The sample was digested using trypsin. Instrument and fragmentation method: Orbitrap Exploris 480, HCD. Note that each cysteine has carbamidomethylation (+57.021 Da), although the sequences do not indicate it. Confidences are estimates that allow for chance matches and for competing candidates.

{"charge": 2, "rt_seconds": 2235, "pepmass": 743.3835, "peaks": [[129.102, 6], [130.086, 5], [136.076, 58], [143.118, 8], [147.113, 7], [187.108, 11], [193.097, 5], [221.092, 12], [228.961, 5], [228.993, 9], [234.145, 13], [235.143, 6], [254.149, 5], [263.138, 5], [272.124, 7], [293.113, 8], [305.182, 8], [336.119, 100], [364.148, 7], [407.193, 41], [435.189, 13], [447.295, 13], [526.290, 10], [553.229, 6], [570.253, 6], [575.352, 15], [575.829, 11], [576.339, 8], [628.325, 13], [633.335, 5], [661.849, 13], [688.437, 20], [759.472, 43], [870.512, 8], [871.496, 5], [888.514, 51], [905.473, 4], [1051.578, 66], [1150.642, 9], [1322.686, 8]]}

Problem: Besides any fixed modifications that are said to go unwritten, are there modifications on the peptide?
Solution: Yes, as follows: methylation on K10.

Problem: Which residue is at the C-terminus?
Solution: Lysine, i.e. K.

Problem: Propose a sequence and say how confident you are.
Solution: {"YGDVYEALQK[Methyl]ASK": "good"}

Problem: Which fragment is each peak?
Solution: 336.119 [b3] | 1051.578 [y9] | 136.076 [imm. Y] | 888.514 [y8] | 759.472 [y7] | 407.193 [a4] | 688.437 [y6] | 575.352 [y5] | 447.295 [y4] | 234.145 [y2] | 435.189 [b4] | 661.849 [y12^2] | 221.092 [b2] | 575.829 [y10^2] | 526.290 [y9^2] | 1150.642 [y10] | 305.182 [y3] | 293.113 [YE internal] | 870.512 [y8-H2O] | 1322.686 [y12] | 147.113 [y1] | 272.124 [GDV internal] | 364.148 [YEA internal] | 129.102 [y1-H2O] | 235.143 [VY-CO internal] | 871.496 [y8-NH3] | 130.086 [y1-NH3] | 263.138 [VY internal] | 633.335 [y11^2] | 193.097 [a2]

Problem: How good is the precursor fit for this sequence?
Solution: Theoretical m/z = 743.3828, thus error = +0.9 ppm.

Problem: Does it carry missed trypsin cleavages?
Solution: It has none.

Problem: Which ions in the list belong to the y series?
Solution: y1, y2, y3, y4, y5, y6, y7, y8, y9, y10, y11 and y12.